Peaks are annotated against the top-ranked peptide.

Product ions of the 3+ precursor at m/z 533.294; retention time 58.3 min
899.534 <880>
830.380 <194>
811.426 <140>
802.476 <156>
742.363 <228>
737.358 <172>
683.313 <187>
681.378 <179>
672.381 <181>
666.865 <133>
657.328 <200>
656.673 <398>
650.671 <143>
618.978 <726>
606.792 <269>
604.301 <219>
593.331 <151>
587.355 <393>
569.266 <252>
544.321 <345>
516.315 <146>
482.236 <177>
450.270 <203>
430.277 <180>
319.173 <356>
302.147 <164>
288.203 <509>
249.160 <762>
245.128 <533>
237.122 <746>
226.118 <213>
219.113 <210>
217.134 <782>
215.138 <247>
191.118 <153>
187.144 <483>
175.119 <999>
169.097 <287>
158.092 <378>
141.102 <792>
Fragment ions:
141.102  a2
158.092  y1-NH3
169.097  b2
175.119  y1
288.203  y2
450.270  y8²⁺
516.315  y4
587.355  y5
593.331  y12²⁺
666.865  y13²⁺
802.476  y7
899.534  y8
Putative peptide: APPFAGSAPSKAVELR
Estimated confidence: 0.99
Modifications: none
Chemical formula: C72H116N20O21
Calculated mass: 1596.8624 Da
Explained intensity: 36%
Protein's organism: Equus caballus
Measured neutral mass: 1596.860 Da
Residues the ladder does not order: A1-P2, A5-A8, S10-K11, V13-E14
Probable co-eluting peptide: YLTNRGLTPREFNSYGSR/4 at m/z 533.52, with y3 319.173, y4 482.236, y5 569.266, y6 683.313, y7 830.380

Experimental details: Species of origin: Equus caballus. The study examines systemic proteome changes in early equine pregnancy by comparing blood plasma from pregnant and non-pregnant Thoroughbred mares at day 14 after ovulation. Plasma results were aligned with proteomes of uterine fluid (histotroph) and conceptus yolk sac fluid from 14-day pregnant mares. Protease used: trypsin. Acquired with HCD fragmentation.